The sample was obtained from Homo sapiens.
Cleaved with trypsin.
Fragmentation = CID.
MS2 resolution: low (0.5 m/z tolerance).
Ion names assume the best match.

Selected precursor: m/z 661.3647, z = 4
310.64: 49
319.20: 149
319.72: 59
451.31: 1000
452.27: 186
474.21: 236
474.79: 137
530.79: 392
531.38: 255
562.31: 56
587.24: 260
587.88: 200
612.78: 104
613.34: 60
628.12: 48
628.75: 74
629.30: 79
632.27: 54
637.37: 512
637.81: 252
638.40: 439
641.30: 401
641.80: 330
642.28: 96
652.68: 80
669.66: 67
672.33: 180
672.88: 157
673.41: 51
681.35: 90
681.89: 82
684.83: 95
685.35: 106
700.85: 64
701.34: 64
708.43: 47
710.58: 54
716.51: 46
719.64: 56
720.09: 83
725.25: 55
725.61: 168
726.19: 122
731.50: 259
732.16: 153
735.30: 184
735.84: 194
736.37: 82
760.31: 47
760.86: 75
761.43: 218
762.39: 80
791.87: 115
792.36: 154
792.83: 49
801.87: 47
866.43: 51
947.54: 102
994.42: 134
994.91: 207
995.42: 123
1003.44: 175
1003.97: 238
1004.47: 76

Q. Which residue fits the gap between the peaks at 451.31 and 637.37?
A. The two peaks differ by 186.06; this matches tryptophan (W), residue mass 186.08.

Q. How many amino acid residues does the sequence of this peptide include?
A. The peptide has 18 residues.

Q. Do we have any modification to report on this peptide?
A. Yes, the peptide is modified: a TMTpro tag on the N-terminus and a TMTpro tag on K18.

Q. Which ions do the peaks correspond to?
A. y1 at 451.31 | y2 at 637.37 | y2++ at 319.20 | y3 at 708.43 | y7++ at 562.31 | y8++ at 612.78 | y9++ at 641.30 | y10++ at 685.35 | y11++ at 735.84 | y12++ at 792.36 | b4 at 761.43 | b5 at 947.54 | b6++ at 530.79 | b9++ at 681.35 | b16++ at 1003.97 | b9-H2O++ at 672.33 | b10-H2O++ at 700.85 | b13-H2O++ at 866.43 | y1 iso1 at 452.27 | b4 iso1 at 762.39

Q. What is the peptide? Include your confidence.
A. (+304.21)-INTQWLLTSGTTEANAWK(+304.21)
Conf.: secure, 99%

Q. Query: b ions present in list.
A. b4, b5, b6, b9 and b16.

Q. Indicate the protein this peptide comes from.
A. Streptavidin (P22629, Streptomyces avidinii), residues 128 to 145.

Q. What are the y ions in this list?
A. y1, y2, y3, y7, y8, y9, y10, y11 and y12.